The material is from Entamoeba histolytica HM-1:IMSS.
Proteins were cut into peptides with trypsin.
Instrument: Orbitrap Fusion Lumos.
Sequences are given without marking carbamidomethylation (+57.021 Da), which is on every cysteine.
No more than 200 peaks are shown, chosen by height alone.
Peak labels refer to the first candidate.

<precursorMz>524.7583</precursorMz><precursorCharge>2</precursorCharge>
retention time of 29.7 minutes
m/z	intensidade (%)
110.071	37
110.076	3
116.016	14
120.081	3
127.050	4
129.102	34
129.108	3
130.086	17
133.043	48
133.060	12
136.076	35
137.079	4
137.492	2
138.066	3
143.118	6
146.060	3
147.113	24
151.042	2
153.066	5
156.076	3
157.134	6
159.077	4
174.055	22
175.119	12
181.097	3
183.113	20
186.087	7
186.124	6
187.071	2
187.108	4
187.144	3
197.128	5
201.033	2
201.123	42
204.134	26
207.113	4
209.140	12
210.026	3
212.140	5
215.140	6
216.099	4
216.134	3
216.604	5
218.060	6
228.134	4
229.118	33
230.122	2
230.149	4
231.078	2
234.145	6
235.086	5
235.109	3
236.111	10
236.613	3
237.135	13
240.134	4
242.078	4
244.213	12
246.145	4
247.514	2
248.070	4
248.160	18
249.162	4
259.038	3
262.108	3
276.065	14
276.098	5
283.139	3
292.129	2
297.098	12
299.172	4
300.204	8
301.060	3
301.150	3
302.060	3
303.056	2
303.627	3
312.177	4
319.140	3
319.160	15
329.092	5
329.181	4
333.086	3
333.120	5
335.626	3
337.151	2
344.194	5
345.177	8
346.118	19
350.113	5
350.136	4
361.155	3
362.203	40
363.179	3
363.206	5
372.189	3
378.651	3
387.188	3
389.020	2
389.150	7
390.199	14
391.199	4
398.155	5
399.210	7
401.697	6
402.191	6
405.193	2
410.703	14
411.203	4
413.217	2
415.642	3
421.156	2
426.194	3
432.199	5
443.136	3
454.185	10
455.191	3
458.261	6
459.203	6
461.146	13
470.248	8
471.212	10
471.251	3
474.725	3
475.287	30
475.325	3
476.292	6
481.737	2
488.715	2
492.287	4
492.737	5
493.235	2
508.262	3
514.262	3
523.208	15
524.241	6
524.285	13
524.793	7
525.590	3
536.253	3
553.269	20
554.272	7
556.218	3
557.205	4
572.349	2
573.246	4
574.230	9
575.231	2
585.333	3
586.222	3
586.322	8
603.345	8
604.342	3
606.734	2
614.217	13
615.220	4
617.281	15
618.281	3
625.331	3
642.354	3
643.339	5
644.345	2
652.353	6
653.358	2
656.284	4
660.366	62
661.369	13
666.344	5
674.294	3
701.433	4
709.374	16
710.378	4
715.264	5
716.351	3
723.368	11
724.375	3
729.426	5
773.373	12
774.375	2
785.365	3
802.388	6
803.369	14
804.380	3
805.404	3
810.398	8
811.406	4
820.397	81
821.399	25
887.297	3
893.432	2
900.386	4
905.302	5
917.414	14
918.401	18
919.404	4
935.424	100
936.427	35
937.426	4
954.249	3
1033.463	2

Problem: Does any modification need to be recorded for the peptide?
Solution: No modification to report.

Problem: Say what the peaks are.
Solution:
129.102 y1-H2O+
130.086 y1-NH3+
133.043 immonium C(cam)
147.113 y1+
186.087 int(GQ)
201.123 a2+
216.099 int(NT)
218.060 int(CG)
228.134 int(LN)
229.118 b2+
230.122 b2+ iso1
230.149 y2-H2O+
248.070 int(DC-CO)
248.160 y2+
249.162 y2+ iso1
276.065 int(DC)
299.172 int(GQL)
329.181 int(LNT)
333.086 int(DCG)
344.194 y3-H2O+
345.177 y3-NH3+
346.118 int(CGQ)
361.155 a3+
362.203 y3+
363.206 y3+ iso1
389.150 b3+
401.697 y7-H2O++
402.191 y7-NH3++
410.703 y7++
411.203 y7++ iso1
413.217 int(GQLN)
458.261 y4-NH3+
459.203 int(CGQL)
461.146 int(DCGQ)
475.287 y4+
476.292 y4+ iso1
556.218 b5-H2O+
557.205 b5-NH3+
574.230 b5+
575.231 b5+ iso1
585.333 y5-H2O+
586.322 y5-NH3+
603.345 y5+
604.342 y5+ iso1
642.354 y6-H2O+
643.339 y6-NH3+
644.345 y6-NH3+ iso1
660.366 y6+
661.369 y6+ iso1
802.388 y7-H2O+
803.369 y7-NH3+
804.380 y7-NH3+ iso1
820.397 y7+
821.399 y7+ iso1
917.414 y8-H2O+
918.401 y8-NH3+
919.404 y8-NH3+ iso1
935.424 y8+
936.427 y8+ iso1
937.426 y8+ iso2

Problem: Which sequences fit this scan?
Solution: IDCGQLNTK
Estimated probability: 99%
Lower-ranked matches: n/a
Probably mixed in: HVGCCM[+15.9949]SGIYADGK/3 at m/z 524.22, with y2+ 204.134, b2+ 237.135, y3+ 319.160, y4+ 390.199, b4+ 454.185, b5+ 614.217, y6+ 666.344, y7+ 723.368, y8+ 810.398, b8+ 905.302